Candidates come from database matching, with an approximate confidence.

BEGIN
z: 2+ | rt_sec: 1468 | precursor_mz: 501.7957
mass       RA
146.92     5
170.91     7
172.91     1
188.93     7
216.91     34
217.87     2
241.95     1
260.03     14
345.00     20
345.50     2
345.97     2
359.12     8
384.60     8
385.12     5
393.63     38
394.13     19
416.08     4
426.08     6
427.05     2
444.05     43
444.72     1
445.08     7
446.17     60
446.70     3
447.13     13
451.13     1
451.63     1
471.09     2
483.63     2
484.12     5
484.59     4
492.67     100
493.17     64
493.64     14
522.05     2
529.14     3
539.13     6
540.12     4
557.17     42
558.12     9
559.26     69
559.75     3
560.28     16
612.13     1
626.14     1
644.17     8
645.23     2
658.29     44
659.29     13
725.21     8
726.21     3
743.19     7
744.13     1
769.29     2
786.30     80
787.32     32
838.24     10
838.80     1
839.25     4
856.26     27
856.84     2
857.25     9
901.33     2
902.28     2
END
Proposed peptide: TDQVLSVLK
Estimated probability: 99%
Formula: C44H79N11O15
Monoisotopic mass: 1001.5757 Da
Intensity explained: 77%
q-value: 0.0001
Species: Homo sapiens
Specificity: one end was not made by the enzyme
Labelled peaks: 146.92 -> y1; 188.93 -> a2; 216.91 -> b2; 260.03 -> y2; 345.00 -> b3; 359.12 -> y3; 384.60 -> y7-H2O++; 393.63 -> y7++; 416.08 -> a4; 426.08 -> b4-H2O; 444.05 -> b4; 446.17 -> y4; 492.67 -> precursor-H2O++; 529.14 -> a5; 539.13 -> b5-H2O; 557.17 -> b5; 558.12 -> b5 isotope; 559.26 -> y5; 644.17 -> b6; 645.23 -> b6 isotope; 658.29 -> y6; 659.29 -> y6 isotope; 725.21 -> b7-H2O; 743.19 -> b7; 744.13 -> b7 isotope; 786.30 -> y7; 787.32 -> y7 isotope; 838.24 -> b8-H2O; 856.26 -> b8; 901.33 -> y8; 902.28 -> y8 isotope

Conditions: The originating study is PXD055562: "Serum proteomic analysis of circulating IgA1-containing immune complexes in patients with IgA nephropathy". The material is from Homo sapiens. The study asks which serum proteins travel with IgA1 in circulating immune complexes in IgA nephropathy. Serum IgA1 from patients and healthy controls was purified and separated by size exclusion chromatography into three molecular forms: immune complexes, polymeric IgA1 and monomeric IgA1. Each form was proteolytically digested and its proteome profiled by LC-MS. Proteins were subjected to digestion with trypsin. Fragmentation was carried out by CID, with LTQ Orbitrap Velos as the instrument. The fragment scans are low resolution (about ±0.5 m/z).